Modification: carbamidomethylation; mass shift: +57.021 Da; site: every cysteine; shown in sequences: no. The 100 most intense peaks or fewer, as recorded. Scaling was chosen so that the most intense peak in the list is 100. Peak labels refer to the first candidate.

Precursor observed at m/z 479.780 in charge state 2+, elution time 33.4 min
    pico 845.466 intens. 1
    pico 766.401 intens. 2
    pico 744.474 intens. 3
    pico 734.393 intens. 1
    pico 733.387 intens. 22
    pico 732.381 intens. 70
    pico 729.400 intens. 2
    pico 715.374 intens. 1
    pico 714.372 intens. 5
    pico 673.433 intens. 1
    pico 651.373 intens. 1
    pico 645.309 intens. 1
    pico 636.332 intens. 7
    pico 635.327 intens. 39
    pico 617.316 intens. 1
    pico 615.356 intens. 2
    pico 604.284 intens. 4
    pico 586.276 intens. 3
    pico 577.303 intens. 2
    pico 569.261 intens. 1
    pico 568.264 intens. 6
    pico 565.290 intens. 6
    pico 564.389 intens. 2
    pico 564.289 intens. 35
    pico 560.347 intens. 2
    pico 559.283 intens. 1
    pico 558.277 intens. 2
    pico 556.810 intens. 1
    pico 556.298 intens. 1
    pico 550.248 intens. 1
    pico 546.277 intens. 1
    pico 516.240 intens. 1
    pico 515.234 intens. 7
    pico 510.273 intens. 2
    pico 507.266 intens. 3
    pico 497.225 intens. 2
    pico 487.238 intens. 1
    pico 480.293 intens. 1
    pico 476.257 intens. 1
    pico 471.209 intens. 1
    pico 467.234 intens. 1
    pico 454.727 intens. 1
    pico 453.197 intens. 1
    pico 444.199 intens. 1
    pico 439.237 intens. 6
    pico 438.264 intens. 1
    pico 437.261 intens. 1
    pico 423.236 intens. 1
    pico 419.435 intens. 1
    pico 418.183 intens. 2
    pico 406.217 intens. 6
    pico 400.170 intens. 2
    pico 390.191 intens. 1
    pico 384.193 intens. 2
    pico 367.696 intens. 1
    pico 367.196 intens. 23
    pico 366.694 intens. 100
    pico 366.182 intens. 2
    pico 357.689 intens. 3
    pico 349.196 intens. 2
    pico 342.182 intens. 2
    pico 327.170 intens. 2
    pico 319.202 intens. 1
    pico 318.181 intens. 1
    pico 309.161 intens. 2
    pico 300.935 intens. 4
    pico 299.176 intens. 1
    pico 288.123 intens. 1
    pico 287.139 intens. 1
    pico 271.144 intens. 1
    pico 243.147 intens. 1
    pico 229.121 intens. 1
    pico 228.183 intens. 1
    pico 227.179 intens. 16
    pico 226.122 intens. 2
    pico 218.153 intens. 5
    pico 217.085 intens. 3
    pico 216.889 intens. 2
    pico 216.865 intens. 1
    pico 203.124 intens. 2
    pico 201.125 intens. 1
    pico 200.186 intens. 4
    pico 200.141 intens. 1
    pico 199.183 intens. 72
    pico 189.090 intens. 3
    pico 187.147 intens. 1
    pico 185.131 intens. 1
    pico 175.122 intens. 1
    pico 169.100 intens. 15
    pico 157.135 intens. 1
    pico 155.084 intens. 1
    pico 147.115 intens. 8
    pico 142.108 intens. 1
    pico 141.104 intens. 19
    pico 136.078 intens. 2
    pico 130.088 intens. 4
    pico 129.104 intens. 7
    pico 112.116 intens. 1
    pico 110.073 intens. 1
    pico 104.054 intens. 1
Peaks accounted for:
y1 147.115
y2 218.153
y3 349.196
y4 406.217
y5 507.266
y6 564.289
y7 635.327
y8 732.381
y8 2+ 366.694
y9 845.466
y9 2+ 423.236
b2 227.179
y1-H2O 129.104
y1-NH3 130.088
y2-H2O 200.141
y2-NH3 201.125
y6-H2O 546.277
y7-H2O 617.316
y7-H2O 2+ 309.161
y8-H2O 714.372
y8-H2O 2+ 357.689
a2 199.183
PA-CO internal 141.104
PA internal 169.100
PAG internal 226.122
AGTG internal 287.139
PAGT internal 327.170
PAGTG internal 384.193
PAGTGM internal 515.234
imm(M) 104.054
PA-CO internal M+1 142.108
a2 M+1 200.186
b2 M+1 228.183
y8 2+ M+1 367.196
y8 2+ M+2 367.696
PAGTGM internal M+1 516.240
y6 M+1 565.290
y7 M+1 636.332
y8-H2O M+1 715.374
y8 M+1 733.387
y8 M+2 734.393
Interpretation: IIPAGTGMAK
How sure: 99%
Theoretical neutral mass: 957.5317 Da
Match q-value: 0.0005
Observed mass: 957.545 Da

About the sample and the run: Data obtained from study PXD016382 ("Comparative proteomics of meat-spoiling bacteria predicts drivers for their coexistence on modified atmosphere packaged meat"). Sample conditions: material: bacterial cells; medium: meat simulation medium; time: exponential growth phase. Proteins were subjected to digestion with trypsin. Instrument: Q Exactive HF-X (fragmentation by HCD).